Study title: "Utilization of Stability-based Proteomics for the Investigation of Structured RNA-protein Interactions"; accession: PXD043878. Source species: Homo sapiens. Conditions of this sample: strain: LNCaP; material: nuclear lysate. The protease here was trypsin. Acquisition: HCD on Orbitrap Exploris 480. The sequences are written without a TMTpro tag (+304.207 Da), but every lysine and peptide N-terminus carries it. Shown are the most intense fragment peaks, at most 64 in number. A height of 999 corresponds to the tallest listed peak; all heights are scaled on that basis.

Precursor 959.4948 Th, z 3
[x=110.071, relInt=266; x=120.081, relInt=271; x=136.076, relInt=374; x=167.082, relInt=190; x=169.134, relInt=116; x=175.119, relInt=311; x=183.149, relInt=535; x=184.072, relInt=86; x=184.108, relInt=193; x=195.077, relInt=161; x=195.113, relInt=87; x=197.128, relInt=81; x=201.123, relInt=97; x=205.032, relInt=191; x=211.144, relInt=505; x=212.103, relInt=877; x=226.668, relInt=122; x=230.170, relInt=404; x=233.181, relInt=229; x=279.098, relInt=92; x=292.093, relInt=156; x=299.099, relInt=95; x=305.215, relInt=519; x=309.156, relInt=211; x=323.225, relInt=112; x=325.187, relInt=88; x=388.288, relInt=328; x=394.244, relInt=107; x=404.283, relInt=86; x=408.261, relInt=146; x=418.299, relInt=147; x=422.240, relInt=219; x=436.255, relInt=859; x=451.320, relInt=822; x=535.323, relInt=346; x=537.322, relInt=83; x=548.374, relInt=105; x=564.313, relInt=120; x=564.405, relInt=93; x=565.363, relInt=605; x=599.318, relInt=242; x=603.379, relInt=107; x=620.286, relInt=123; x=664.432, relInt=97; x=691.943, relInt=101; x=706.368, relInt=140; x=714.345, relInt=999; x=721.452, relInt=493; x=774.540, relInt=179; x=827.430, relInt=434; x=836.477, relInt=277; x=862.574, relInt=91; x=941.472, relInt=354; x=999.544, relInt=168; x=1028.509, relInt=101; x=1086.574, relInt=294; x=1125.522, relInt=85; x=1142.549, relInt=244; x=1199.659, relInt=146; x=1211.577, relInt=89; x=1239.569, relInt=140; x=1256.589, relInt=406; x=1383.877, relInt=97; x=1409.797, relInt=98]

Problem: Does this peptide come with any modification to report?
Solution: No reportable modification.

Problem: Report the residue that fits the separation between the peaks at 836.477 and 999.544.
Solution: Taking the difference yields 163.067, in agreement with tyrosine (Y), residue mass 163.063.

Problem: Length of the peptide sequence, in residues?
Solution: Residue count: 20.

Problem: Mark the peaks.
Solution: 451.320 is y_1 +K, 565.363 is y_2 +N, 664.432 is y_3 +V, 721.452 is y_4 +G, 836.477 is y_5 +D, 999.544 is y_6 +Y, 1086.574 is y_7 +S, 1199.659 is y_8 +I, 1409.797 is y_10 +PI, 436.255 is b_1 +M, 599.318 is b_2 +Y, 714.345 is b_3 +D, 827.430 is b_4 +L, 941.472 is b_5 +N, 1028.509 is b_6 +S, 1142.549 is b_7 +N, 1256.589 is b_8 +N, 1125.522 is b_7-NH3, 1239.569 is b_8-NH3, 408.261 is a_1, 183.149 is int PI-CO, 184.108 is int NP-CO, 201.123 is int IS, 211.144 is int PI, 212.103 is int NP, 279.098 is int YD, 309.156 is int PNP, 325.187 is int NPI, 422.240 is int PNPI, 535.323 is int PNPII, 136.076 is Y immonium, 305.215 is intact tag

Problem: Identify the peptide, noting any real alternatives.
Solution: MYDLNSNNPNPIISYDGVNK (almost certain)

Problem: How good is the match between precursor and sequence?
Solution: From the calculated m/z, 959.4963, an error of -1.6 ppm follows.